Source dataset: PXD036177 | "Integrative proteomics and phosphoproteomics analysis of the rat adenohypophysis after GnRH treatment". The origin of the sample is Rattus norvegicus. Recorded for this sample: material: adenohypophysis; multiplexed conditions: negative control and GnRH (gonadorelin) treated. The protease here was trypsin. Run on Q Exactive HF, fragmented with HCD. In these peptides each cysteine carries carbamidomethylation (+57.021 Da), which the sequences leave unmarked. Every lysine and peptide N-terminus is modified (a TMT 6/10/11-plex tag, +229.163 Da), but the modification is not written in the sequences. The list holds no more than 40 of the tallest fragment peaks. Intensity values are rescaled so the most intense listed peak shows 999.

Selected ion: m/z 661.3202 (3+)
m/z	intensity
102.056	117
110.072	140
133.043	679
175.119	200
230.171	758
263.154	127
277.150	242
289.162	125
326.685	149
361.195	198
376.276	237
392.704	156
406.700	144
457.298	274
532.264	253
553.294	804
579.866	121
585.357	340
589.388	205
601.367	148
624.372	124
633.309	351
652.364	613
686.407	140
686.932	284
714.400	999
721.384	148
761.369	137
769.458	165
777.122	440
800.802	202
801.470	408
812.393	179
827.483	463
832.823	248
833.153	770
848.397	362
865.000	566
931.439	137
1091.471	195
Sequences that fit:
1. NIQEICM[Oxidation]SQTGWNR (prob. 0.99)
Formula: C79[13C]4H133N24[15N]O27S2 | Calculated monoisotopic mass: 1980.9349 Da | Precursor error: +2.0 ppm | Matched intensity: 45% | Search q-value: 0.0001 | Protein's organism: Rattus norvegicus | Measured neutral mass: 1980.939 Da | Residues whose order the peaks leave open: N1-I2, C6-M7, G11-W12
Ion assignments: Imm-E 102.06; Imm-C(cam) 133.04; y1 175.12; whole tag 230.17; y2 289.16; b2 457.30; y4 532.26; b3 585.36; y5 633.31; a4 686.41; b4 714.40; y6 761.37; b5 827.48; y7 848.40; y8-CH4SO 931.44; y9-CH4SO 1091.47